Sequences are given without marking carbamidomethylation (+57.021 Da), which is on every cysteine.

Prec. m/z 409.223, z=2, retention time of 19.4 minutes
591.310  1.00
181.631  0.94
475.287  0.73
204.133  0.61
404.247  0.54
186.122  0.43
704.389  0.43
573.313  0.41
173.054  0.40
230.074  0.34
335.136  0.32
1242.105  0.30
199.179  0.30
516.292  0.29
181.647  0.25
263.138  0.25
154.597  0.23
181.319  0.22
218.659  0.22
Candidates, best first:
1) DGGLASIGK | 99%
Calculated mass: 816.4341 Da; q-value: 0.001; Precursor neutral mass: 816.431 Da; Order not fixed by the main ion series: D1-G2, S6-I7, G8-K9
Assigned peaks:
204.133	y2 +GK
404.247	y4 +SI
475.287	y5 +A
173.054	b2 +DG
230.074	b3 +G
186.122	y2-H2O

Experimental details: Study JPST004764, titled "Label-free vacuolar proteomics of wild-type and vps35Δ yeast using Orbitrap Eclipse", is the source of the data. Source organism: Saccharomyces cerevisiae. Conditions of this sample: strain: BY4741; material: isolated vacuoles; genotype: wild type; time: stationary phase. The proteins had been digested by trypsin. The measurements used Orbitrap Eclipse as the mass spectrometer and HCD for fragmentation.